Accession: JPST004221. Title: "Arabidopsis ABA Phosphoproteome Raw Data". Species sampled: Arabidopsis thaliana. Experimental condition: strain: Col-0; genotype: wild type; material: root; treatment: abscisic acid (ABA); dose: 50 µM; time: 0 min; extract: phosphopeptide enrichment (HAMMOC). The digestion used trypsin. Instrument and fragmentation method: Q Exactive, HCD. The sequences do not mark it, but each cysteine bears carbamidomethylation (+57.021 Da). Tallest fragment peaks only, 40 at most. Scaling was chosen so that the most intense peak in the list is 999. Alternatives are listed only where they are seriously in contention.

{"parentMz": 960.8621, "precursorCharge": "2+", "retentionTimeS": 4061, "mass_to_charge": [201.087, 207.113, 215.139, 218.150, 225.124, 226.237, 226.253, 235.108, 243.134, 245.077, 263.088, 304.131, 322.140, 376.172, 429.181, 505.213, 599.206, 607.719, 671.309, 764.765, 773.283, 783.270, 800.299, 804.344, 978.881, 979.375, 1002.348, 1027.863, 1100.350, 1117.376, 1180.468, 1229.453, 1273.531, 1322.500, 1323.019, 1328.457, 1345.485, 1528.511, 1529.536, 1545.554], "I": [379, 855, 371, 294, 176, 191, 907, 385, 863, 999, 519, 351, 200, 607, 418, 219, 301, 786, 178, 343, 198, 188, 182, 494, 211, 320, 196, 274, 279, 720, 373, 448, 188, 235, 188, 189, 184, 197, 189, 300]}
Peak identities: y2 at 263.088; y3 at 376.172; y4 at 505.213; y7 at 804.344; b7 at 800.299; b9 at 1002.348; b10 at 1117.376; b12 at 1345.485; b14 at 1545.554; y2-18 at 245.077; b7-17 at 783.270; b10-17 at 1100.350; b12-17 at 1328.457; b14-17 at 1528.511; int. PMAE at 429.181; int. PMAELE at 671.309
Candidate: NNNDNNNSDDPMAELED
Probability: 90%
Mods: none | Theoretical neutral mass: 1919.7075 Da | Error: +1.1 ppm | Explained intensity: 39% | Neutral mass: 1919.710 Da